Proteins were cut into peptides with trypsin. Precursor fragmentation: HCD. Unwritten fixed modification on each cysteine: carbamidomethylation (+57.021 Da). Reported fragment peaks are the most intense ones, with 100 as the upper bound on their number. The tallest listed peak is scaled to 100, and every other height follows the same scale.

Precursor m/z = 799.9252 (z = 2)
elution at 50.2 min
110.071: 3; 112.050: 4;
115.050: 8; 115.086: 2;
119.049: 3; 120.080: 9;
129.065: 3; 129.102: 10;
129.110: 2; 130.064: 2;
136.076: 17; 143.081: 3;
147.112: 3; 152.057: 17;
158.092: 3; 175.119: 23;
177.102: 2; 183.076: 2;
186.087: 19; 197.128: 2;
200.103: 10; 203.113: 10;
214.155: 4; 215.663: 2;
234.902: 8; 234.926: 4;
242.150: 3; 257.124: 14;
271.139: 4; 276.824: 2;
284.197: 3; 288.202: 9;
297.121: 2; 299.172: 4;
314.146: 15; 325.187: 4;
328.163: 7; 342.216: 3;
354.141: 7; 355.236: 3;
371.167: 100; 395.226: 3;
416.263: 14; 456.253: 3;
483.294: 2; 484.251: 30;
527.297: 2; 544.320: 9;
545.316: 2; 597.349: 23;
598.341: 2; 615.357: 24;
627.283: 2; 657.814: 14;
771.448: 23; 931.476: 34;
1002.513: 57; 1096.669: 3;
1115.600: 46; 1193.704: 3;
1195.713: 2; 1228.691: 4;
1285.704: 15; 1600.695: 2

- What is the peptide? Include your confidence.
  [+43.0058]-AAQGLLACGVAQGALR
Posterior probability: 0.99

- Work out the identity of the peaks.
  115.050 b1, 129.065 int. GA, 158.092 a2, 175.119 y1, 186.087 b2, 200.103 int. AQ, 242.150 int. GAL, 257.124 int. AQG, 284.197 int. GLL, 288.202 y2, 297.121 b3-NH3, 299.172 int. QGL, 314.146 b3, 328.163 int. AQGA, 342.216 y3-NH3, 354.141 b4-NH3, 355.236 int. GLLA, 371.167 b4, 416.263 y4, 456.253 a5, 484.251 b5, 527.297 y5-NH3, 544.320 y5, 615.357 y6, 771.448 y8, 931.476 y9, 1002.513 y10, 1115.600 y11, 1228.691 y12, 1285.704 y13